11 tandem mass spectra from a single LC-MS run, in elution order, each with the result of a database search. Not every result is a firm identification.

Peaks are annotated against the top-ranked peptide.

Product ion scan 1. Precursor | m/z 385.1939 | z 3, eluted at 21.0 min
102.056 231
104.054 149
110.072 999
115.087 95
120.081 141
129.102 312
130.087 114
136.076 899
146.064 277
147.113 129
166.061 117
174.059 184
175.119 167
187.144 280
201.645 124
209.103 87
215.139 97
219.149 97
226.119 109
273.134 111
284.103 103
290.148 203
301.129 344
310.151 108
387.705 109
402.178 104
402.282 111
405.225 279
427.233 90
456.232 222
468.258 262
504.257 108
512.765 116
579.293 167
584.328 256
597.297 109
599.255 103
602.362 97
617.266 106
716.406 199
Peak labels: 110.072 immonium H | 129.102 y1-18 | 130.087 y1-17 | 136.076 immonium Y | 147.113 y1
Best candidate: KHVYGN(+0.98)GYSK 30%

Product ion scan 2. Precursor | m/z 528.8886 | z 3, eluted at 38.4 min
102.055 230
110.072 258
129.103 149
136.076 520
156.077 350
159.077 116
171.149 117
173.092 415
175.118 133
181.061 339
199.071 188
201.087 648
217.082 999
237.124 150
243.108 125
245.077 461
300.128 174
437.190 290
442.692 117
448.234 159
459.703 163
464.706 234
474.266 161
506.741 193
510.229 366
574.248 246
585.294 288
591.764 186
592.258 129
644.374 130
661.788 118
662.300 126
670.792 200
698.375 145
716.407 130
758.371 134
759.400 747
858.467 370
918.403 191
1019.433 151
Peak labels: 102.055 immonium E | 110.072 immonium H | 136.076 immonium Y | 156.077 y1 | 159.077 internal GT | 217.082 a2 | 245.077 b2 | 300.128 y3 | 437.190 y4 | 459.703 y8^2 | 510.229 y9^2 | 574.248 y5 | 591.764 y10^2 | 661.788 y12-18^2 | 670.792 y12^2 | 758.371 y7 | 918.403 y8
Best candidate: DEGTYTC(+57.02)ALHHSGH 99%
Error: +1.1 ppm; Matched intensity: 48%; Taxon: Homo sapiens; Termini: one end was not made by the enzyme

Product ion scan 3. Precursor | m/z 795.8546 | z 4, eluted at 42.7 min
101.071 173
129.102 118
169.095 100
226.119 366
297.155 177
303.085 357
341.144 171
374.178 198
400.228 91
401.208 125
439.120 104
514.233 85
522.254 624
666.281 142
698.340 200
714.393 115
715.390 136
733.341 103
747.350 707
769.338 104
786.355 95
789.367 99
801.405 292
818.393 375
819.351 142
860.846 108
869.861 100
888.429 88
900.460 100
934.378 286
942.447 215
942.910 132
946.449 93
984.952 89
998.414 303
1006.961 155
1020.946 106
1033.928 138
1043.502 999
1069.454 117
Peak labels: 101.071 a2 | 129.102 y1-18 | 169.095 internal AP | 226.119 internal PQ | 297.155 internal APQ | 341.144 b4-98 | 374.178 y7^2 | 439.120 b4 | 522.254 y10^2 | 747.350 y7 | 818.393 y8 | 819.351 b16^2 | 860.846 b17-18^2 | 869.861 b17^2 | 934.378 b18^2 | 946.449 y9 | 984.952 b20-98^2 | 998.414 b19^2 | 1033.928 b20^2 | 1043.502 y10 | 1069.454 b21^2
Best candidate: AGET(+79.97)PSEEKKGEGDAATEQAAPQAPASSEEK 80%

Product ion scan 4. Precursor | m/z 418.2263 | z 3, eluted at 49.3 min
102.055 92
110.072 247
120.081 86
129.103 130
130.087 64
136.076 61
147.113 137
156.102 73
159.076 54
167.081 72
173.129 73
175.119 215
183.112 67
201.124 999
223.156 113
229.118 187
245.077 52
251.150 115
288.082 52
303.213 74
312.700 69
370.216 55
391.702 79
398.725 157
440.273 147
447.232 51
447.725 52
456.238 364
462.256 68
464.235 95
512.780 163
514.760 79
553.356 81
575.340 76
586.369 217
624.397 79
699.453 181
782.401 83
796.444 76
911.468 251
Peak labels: 110.072 immonium H | 175.119 y1 | 201.124 a2 | 223.156 internal IH-28 | 229.118 b2 | 251.150 internal IH | 288.082 internal N(+0.98)GD | 303.213 y2 | 312.700 y5^2 | 370.216 y6^2 | 398.725 y7^2 | 440.273 y3 | 447.232 y8-18^2 | 447.725 y8-17^2 | 456.238 y8^2 | 512.780 y9^2 | 553.356 y4 | 624.397 y5 | 796.444 y7 | 911.468 y8
Best candidate: DIIN(+0.98)GDAIHKR 99%
Error: -0.1 ppm; Matched intensity: 66%; Taxon: Homo sapiens

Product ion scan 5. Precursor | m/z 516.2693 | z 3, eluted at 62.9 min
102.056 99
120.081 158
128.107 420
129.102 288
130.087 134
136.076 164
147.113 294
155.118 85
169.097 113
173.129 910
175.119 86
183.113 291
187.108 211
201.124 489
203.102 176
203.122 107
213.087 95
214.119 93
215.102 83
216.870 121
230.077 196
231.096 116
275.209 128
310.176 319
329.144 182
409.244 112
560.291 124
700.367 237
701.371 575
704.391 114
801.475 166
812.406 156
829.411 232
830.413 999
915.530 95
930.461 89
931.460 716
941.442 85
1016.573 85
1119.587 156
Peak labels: 129.102 y1-18 | 130.087 y1-17 | 147.113 y1 | 214.119 b2 | 275.209 y2 | 329.144 b3 | 560.291 y10^2 | 801.475 y7 | 915.530 y8 | 1016.573 y9 | 1119.587 y10
Best candidate: VNDVCTNGQDLIKK 99%
Error: +2.6 ppm; Matched intensity: 19%; Taxon: Homo sapiens

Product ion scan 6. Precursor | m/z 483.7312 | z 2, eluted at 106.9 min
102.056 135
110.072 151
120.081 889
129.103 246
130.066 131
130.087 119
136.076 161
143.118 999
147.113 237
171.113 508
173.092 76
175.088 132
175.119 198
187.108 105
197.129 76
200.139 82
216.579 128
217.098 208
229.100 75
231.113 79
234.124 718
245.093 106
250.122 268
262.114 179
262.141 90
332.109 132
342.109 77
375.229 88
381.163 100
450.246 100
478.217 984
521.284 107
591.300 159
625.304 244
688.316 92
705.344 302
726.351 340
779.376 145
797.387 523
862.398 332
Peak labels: 120.081 immonium F | 129.103 y1-18 | 130.087 y1-17 | 147.113 y1 | 229.100 internal PM | 234.124 a2 | 245.093 b2-17 | 250.122 y2 | 332.109 internal PMC | 381.163 y3 | 478.217 y4 | 591.300 y5 | 688.316 y6-17 | 705.344 y6
Best candidate: NFNLPMCK 99%
Error: +1.6 ppm; Matched intensity: 45%; Taxon: Homo sapiens

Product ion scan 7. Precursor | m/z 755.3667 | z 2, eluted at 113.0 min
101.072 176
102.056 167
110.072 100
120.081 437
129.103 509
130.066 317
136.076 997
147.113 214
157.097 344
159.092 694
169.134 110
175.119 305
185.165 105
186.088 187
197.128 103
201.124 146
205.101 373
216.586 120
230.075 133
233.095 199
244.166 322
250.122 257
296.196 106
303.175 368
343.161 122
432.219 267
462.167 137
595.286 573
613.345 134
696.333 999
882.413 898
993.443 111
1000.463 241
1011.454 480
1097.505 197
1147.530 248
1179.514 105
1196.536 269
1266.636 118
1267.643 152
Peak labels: 102.056 immonium E | 120.081 immonium F | 129.103 y1-18 | 147.113 y1 | 201.124 a2 | 233.095 y2-17 | 250.122 y2 | 1000.463 b8 | 1147.530 b9
Best candidate: DIEREDIEFICK 80%

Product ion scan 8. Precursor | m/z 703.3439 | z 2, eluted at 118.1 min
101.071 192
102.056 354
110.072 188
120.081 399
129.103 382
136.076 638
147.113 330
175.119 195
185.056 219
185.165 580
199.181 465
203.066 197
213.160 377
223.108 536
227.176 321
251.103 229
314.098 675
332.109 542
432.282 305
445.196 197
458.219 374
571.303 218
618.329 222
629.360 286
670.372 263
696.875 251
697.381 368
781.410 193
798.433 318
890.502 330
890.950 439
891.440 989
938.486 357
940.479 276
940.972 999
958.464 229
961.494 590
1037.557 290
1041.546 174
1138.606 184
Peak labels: 101.071 immonium Q | 102.056 immonium E | 110.072 immonium H | 129.103 y1-18 | 136.076 immonium Y | 147.113 y1 | 185.056 b2-18 | 203.066 b2 | 314.098 b3-18 | 332.109 b3 | 445.196 b4 | 458.219 y4 | 571.303 y5 | 670.372 y6 | 781.410 y7-17 | 798.433 y7 | 961.494 y8
Best candidate: DSELYQVLHACK 99%
Error: +1.8 ppm; Matched intensity: 40%; Taxon: Homo sapiens

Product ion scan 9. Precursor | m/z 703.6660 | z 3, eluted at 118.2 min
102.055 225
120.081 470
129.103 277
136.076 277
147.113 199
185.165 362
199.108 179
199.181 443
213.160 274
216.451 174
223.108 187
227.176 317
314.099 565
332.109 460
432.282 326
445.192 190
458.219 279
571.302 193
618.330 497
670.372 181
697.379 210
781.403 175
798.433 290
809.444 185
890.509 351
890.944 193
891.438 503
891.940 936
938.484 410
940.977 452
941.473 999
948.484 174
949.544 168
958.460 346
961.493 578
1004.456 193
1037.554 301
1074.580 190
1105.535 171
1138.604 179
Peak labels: 102.055 immonium E | 120.081 immonium F | 445.192 y8-18^2 | 697.379 b6-17 | 958.460 b8 | 1004.456 y9 | 1105.535 b9
Best candidate: LRFPAEDEFPDLSAHNNH 50%

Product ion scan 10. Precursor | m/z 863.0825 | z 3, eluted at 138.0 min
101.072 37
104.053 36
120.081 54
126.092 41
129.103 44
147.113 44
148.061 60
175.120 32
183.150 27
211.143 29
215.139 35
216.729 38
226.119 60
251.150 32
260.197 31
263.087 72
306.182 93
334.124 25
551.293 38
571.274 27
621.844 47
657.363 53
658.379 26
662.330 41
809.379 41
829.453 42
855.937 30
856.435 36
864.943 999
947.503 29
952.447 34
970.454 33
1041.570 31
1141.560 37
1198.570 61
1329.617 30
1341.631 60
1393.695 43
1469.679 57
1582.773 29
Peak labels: 101.072 immonium Q | 104.053 immonium M | 148.061 y1 | 251.150 b2 | 263.087 y2 | 334.124 y3 | 551.293 b5 | 809.379 b8-17 | 952.447 b10-18 | 970.454 b10 | 1198.570 b12 | 1329.617 b13
Best candidate: HLSNVSSTGSIDMVDSPQLATLADE 90%
Error: +5.3 ppm; Matched intensity: 19%; Taxon: Homo sapiens; Termini: one end was not made by the enzyme

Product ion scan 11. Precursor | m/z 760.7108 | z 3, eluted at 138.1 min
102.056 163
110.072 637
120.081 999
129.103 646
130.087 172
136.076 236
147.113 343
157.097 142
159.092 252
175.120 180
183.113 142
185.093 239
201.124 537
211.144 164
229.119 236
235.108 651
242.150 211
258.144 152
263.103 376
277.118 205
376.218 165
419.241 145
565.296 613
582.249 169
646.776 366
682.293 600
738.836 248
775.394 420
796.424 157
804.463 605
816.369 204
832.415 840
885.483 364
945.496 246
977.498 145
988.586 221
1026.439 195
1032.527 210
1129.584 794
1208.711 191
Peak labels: 102.056 immonium E | 110.072 immonium H | 120.081 immonium F | 129.103 y1-18 | 130.087 y1-17 | 147.113 y1 | 258.144 y2-17 | 376.218 y3 | 582.249 b11^2 | 646.776 b12^2 | 682.293 b13^2 | 738.836 b14^2 | 804.463 y7 | 988.586 y9 | 1026.439 b10
Best candidate: KGDTFSCMVGHEALPLAFTQK 90%
Error: +1.2 ppm; Matched intensity: 42%; Taxon: Homo sapiens

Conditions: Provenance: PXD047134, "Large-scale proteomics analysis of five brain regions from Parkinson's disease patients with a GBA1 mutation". Sample source (organism): Homo sapiens. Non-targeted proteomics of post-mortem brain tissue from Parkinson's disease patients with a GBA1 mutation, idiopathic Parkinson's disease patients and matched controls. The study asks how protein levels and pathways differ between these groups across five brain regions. Sample details: material: brain tissue; clinical group: idiopathic Parkinson's disease. The peptides result from digestion with trypsin. Instrument: Q Exactive HF (fragmentation by HCD).